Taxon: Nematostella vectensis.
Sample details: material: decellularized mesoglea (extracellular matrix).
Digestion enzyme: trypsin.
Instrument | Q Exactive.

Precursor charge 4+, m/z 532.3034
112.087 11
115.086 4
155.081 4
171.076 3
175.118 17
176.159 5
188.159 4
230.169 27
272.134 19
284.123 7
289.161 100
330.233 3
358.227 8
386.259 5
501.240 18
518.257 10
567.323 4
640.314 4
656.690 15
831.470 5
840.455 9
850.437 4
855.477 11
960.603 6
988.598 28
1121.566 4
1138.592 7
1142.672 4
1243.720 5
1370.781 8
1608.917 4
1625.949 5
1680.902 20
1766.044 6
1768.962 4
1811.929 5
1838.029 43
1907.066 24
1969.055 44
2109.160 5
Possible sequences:
1) [TMT6plex]-QC[Carbamidomethyl]IK[TMT6plex]PGEVVRPDNR: 99%
Elemental formula: C85[13C]8H158N26[15N]2O26S | Theoretical neutral mass: 2125.1832 Da | Error: +0.6 ppm | Matched intensity: 67% | Cleavages seen: 9 of 13 | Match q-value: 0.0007 | Organism: Nematostella vectensis | Observed mass: 2125.184 Da | Order not shown by the fragments: I3-K4, P5-G6, V9-R10, P11-D12
Peaks accounted for: 112.09: R-NH3 immonium; 155.08: int PG; 175.12: y1; 230.17: whole tag; 272.13: y2-NH3; 284.12: int PGE; 289.16: y2; 330.23: a1; 358.23: b1; 501.24: y4; 518.26: b2; 640.31: y5-NH3; 855.48: y7; 960.60: a4; 988.60: b4; 1121.57: y10-NH3; 1138.59: y10; 1142.67: b6; 1370.78: b8; 1625.95: b10; 1768.96: y13; 1838.03: b12